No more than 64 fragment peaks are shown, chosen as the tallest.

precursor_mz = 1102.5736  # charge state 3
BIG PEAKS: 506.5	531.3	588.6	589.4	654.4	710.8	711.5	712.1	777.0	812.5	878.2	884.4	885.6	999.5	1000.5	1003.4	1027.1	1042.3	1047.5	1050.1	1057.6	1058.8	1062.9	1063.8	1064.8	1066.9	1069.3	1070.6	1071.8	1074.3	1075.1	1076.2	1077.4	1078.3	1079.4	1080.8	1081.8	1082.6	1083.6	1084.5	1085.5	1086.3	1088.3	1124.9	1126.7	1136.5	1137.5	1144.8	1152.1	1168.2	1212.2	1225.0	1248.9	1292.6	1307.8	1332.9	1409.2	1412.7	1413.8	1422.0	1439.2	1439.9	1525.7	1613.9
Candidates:
* [TMT6plex]-SVDVTNTTFLLMAASIYLHDQNPDAALR	good, 90%
Molecular formula: C143[13C]4H234N37[15N]O46S; Calculated mass: 3304.6965 Da; Error: +0.8 ppm; Matched intensity: 20%; Bonds covered: 11 of 27; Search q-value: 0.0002; Protein: Coatomer subunit epsilon (COPE, O14579); Position in protein: 111-138; Organism: Homo sapiens; Neutral mass: 3304.699 Da; Order not fixed by the main ion series: S1-D3, V4-T8, F9-L10, L11-M12, A13-S15, Y17-L18, Q21-N22, P23-D24, A25-R28
Peak assignments: 531.3 [b3]; 878.2 [y16^2+]; 884.4 [y8]; 885.6 [y8 13C]; 999.5 [y9]; 1000.5 [y18^2+]; 1047.5 [b8]; 1136.5 [y10]; 1137.5 [y10 13C]; 1307.8 [b10]; 1332.9 [b22^2+]; 1412.7 [y12]; 1439.2 [b24^2+]; 1525.7 [y13]

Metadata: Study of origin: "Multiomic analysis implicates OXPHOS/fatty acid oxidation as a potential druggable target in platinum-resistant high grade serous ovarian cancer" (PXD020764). The sample analysed here came from Homo sapiens. Digestion: trypsin. Instrument: Orbitrap Fusion; fragmentation: CID. Fragment m/z values are accurate only to about 0.5.